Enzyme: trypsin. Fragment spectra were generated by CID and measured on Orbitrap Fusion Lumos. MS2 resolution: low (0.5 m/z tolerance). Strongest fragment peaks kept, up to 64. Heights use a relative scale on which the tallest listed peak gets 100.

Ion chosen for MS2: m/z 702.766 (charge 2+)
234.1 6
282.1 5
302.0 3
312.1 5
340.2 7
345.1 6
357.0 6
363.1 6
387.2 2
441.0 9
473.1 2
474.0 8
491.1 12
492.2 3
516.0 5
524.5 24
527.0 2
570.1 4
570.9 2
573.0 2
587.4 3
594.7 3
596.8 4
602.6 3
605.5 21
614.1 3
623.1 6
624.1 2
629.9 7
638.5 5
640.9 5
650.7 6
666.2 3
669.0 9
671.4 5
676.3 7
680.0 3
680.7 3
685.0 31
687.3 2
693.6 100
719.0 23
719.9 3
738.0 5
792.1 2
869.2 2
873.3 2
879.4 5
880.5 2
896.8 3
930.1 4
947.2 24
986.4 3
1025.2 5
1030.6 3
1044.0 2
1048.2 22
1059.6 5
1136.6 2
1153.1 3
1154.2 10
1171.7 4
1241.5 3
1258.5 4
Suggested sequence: QC(nem)TC(nem)C(nem)QESK (prob. 99%)
Mods: N-ethylmaleimide on C2, N-ethylmaleimide on C4 and N-ethylmaleimide on C5 | Calculated monoisotopic mass: 1403.5156 Da | Cleavages seen: 6 of 8 | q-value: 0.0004 | Organism: Mus musculus | Measured neutral mass: 1403.517 Da | Stretches of unproven order: Q1-C2, S8-K9
Annotation:
ion	m/z
y2	234.1
y3-H2O	345.1
b2	357.0
y3	363.1
b3-NH3	441.0
y4-H2O	473.1
y6++	474.0
y4	491.1
y4 13C	492.2
y7++	524.5
b4-NH3	669.0
parent-H2O++	693.6
y5	719.0
y5 13C	719.9
y6-NH3	930.1
y6	947.2
b6-NH3	1025.2
y7	1048.2
b7-NH3	1154.2